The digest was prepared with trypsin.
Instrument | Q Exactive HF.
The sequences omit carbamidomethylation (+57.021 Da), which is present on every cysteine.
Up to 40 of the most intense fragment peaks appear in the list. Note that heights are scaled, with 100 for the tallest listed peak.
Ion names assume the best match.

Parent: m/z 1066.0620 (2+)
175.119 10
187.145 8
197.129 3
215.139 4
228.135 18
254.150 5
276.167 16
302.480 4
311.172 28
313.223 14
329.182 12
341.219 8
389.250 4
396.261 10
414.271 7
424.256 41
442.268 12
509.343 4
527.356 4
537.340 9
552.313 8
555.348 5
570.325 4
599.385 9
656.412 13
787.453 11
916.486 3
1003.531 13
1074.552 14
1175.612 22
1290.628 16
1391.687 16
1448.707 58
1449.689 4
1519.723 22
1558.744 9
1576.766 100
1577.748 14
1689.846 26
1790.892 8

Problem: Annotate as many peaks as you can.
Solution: [(175.119, "y(1)"), (276.167, "y(2)"), (389.250, "y(3)"), (599.385, "y(5)"), (656.412, "y(6)"), (787.453, "y(7)"), (916.486, "y(8)"), (1003.531, "y(9)"), (1074.552, "y(10)"), (1175.612, "y(11)"), (1290.628, "y(12)"), (1391.687, "y(13)"), (1448.707, "y(14)"), (1519.723, "y(15)"), (1576.766, "y(16)"), (1689.846, "y(17)"), (1790.892, "y(18)"), (228.135, "b(3)"), (341.219, "b(4)"), (442.268, "b(5)"), (555.348, "b(6)"), (1558.744, "y(16)-H2O"), (424.256, "b(5)-H2O"), (537.340, "b(6)-H2O"), (313.223, "a(4)"), (414.271, "a(5)"), (527.356, "a(6)"), (187.145, "int. LT-CO"), (197.129, "int. LT-H2O"), (215.139, "int. LT"), (329.182, "int. GGLT")]

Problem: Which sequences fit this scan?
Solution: IGGLTIGAGTDTASEMGPLITR [99%]

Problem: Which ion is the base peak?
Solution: The peak at m/z 1576.766 belongs to y(16), i.e. the last 16 residues (GAGTDTASEMGPLITR), charge 1+.

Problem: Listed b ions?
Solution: b3, b4, b5 and b6.

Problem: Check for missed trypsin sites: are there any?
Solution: Missed sites: 0.

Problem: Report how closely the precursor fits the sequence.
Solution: The expected m/z is 1066.0568, making the error +4.9 ppm.